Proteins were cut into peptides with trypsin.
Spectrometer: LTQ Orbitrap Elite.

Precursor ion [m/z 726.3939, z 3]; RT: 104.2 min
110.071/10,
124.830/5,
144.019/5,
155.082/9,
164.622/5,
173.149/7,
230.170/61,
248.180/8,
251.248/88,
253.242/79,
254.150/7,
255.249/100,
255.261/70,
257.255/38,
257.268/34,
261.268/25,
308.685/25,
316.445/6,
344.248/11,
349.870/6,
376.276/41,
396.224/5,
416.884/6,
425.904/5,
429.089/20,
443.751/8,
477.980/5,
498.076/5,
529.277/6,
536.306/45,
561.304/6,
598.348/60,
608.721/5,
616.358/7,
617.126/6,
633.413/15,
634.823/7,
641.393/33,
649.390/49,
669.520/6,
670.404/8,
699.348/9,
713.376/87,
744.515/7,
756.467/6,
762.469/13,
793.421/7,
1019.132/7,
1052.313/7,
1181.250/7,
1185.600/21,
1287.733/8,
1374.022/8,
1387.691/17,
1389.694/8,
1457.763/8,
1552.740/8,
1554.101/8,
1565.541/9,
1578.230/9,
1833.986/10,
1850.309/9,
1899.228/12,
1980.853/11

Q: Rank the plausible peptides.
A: (+229.16)-RPDN(+0.98)SLGSAGTEILC(+57.02)K(+229.16) - almost certain

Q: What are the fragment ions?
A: 713.38 b4, 230.17 whole tag, 598.35 b3, 649.39 y3, 536.31 y2, 376.28 y1, 1185.60 b10, 762.47 y4, 699.35 b12-H2O++, 634.82 b11-H2O++, 529.28 b8++

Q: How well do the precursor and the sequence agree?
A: Since the calculated m/z is 726.3927, the error works out to +1.6 ppm.

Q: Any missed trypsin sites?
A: None were missed.